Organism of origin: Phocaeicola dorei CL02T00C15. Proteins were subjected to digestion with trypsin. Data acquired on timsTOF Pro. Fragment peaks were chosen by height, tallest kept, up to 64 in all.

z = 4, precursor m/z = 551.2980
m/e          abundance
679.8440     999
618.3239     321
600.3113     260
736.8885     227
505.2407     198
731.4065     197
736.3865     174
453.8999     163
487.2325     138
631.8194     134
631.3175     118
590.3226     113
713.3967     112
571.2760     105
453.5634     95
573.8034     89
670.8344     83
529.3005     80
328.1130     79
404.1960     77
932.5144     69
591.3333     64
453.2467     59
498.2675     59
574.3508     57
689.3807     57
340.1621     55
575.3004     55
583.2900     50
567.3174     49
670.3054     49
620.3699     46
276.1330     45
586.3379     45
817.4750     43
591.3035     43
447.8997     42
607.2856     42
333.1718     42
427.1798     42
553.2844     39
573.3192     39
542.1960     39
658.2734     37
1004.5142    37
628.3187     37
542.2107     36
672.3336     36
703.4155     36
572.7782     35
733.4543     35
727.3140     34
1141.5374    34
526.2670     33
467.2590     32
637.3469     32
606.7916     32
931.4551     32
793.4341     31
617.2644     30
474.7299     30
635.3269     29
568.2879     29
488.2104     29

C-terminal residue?
K, lysine.

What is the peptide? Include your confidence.
FQQTLILPDDVDKDKIDAK
Probability correct: 0.99

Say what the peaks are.
| m/z | ion |
|---|---|
| 276.1330 | b2 |
| 328.1130 | internal-PDD |
| 333.1718 | y3 |
| 404.1960 | b3 |
| 427.1798 | internal-PDDV |
| 453.5634 | y12(3+) |
| 487.2325 | b4-H2O |
| 488.2104 | b4-NH3 |
| 505.2407 | b4 |
| 542.2107 | internal-PDDVD |
| 573.8034 | y10(2+) |
| 574.3508 | y5 |
| 600.3113 | b5-H2O |
| 618.3239 | b5 |
| 631.3175 | y11(2+) |
| 631.8194 | y11(2+)+i |
| 670.3054 | internal-PDDVDK |
| 670.8344 | y12-H2O(2+) |
| 679.8440 | y12(2+) |
| 689.3807 | y6 |
| 703.4155 | a6 |
| 713.3967 | b6-H2O |
| 731.4065 | b6 |
| 736.3865 | y13(2+) |
| 736.8885 | y13(2+)+i |
| 817.4750 | y7 |
| 932.5144 | y8 |

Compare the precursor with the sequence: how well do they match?
theoretical_mz=551.2968; error=+2.2 ppm.